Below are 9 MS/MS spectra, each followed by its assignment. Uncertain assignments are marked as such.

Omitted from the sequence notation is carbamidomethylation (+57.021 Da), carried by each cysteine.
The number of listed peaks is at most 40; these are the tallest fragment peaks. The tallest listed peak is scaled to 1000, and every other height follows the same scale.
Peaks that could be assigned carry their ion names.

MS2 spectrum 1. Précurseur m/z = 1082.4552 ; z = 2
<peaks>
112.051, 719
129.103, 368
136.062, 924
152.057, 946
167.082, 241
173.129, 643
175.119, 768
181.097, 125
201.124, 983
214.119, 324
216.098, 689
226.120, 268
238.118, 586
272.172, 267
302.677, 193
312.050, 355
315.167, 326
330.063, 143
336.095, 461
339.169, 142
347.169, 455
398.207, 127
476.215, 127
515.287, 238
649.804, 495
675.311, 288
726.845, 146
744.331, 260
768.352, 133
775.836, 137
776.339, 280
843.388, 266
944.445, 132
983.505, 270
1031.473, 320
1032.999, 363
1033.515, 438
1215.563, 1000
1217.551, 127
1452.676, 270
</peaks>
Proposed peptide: no peptide assigned
Measured neutral mass: 2162.896 Da

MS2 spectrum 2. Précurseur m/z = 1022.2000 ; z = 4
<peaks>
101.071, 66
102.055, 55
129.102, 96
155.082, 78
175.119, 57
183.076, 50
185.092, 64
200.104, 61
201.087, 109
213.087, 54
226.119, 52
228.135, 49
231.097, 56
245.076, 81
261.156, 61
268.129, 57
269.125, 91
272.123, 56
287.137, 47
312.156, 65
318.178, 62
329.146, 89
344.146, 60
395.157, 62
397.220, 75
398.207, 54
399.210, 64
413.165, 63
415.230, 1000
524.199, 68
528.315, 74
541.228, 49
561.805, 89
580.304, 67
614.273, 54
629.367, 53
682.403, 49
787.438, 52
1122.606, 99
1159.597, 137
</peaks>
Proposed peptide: none found
Measured neutral mass: 4084.771 Da

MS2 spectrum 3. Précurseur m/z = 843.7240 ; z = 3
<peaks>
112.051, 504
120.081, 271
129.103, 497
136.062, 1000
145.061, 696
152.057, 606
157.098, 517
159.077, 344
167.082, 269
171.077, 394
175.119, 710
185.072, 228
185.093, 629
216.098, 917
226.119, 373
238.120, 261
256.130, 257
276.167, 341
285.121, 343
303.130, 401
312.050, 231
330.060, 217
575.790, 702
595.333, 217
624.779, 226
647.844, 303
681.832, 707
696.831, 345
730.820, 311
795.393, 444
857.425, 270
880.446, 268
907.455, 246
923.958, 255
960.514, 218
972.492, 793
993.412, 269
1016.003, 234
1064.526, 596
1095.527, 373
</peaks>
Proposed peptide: unidentified
Measured neutral mass: 2528.150 Da

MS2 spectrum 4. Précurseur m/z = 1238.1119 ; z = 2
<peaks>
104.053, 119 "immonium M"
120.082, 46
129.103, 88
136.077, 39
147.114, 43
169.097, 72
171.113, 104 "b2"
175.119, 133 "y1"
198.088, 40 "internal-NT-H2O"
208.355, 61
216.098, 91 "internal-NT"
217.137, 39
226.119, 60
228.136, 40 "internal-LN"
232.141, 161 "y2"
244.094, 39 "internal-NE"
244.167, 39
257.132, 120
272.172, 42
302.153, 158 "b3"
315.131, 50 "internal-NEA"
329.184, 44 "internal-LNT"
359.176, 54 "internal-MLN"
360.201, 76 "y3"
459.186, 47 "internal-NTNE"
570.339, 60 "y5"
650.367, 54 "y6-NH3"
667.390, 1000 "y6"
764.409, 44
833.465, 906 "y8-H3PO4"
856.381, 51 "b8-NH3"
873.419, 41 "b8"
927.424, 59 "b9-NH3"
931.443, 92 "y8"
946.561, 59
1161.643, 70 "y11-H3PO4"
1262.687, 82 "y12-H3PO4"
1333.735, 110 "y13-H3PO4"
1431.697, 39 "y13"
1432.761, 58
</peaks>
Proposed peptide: VAMLNTNEAVATSQLPS[Phospho]PPLQGR via the M+1 peak (99%)
Calculated monoisotopic mass: 2473.2036 Da
Measured neutral mass: 2474.209 Da (M+1 peak)

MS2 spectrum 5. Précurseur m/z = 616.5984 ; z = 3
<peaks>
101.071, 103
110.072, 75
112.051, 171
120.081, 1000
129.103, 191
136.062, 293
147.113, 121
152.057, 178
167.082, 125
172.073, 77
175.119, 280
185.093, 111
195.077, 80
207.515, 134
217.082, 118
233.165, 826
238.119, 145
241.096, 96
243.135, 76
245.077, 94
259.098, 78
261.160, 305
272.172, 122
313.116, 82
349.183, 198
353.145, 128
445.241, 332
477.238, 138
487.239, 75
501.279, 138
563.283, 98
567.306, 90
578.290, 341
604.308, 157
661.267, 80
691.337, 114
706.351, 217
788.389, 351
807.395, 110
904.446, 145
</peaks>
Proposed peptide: unassigned
Measured neutral mass: 1846.773 Da

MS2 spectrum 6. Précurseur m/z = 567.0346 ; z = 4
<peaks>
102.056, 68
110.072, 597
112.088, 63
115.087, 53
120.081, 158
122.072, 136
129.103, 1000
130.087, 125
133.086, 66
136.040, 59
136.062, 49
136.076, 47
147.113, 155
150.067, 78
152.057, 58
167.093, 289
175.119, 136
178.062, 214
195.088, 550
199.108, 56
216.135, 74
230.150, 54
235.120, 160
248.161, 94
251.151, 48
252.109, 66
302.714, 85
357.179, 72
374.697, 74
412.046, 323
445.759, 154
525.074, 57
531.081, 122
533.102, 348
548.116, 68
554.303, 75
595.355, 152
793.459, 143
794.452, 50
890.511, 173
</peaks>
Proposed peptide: unknown
Measured neutral mass: 2264.109 Da

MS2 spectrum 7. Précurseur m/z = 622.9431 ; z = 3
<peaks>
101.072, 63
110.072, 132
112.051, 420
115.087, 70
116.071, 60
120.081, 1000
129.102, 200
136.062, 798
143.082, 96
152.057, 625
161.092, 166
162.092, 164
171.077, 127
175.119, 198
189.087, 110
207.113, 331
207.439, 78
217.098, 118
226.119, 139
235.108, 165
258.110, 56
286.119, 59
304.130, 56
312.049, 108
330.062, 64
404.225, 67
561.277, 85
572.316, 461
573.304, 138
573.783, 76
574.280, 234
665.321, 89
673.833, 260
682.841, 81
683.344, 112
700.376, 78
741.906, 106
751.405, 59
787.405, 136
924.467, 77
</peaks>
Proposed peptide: no peptide assigned
Measured neutral mass: 1865.807 Da

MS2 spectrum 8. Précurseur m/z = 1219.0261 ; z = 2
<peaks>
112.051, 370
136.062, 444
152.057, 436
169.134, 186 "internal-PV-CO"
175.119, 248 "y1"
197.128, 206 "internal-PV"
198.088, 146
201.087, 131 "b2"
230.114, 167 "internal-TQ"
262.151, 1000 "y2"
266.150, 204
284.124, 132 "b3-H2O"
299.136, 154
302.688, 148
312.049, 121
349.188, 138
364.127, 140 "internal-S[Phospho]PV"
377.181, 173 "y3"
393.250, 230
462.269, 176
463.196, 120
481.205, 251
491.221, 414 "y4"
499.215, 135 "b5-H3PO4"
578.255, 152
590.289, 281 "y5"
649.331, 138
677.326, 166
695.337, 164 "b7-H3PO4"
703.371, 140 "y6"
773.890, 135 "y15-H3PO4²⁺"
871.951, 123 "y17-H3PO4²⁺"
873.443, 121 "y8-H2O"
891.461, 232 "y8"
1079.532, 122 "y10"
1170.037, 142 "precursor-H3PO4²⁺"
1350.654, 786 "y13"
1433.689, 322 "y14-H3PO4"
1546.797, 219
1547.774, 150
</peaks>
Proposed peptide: EATQS[Phospho]PVLT[Phospho]PSSSTSTLVNDSR (85%); else EAT[Phospho]QSPVLT[Phospho]PSSSTSTLVNDSR (15%)
Calculated monoisotopic mass: 2436.0459 Da
Mass error: -3.4 ppm
Measured neutral mass: 2436.038 Da

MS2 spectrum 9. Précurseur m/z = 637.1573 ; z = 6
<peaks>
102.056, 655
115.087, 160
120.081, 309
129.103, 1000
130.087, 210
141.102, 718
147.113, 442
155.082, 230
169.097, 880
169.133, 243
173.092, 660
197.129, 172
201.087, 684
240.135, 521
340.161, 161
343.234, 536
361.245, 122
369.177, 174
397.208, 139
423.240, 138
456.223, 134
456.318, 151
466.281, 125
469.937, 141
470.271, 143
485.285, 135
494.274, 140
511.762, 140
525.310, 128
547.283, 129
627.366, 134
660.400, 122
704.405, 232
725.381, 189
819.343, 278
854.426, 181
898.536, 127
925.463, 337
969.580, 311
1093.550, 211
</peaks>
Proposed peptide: none found
Measured neutral mass: 3816.900 Da

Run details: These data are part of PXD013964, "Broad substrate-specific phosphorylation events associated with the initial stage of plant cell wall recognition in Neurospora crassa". The analysed material came from Neurospora crassa. The instrument used was Q Exactive.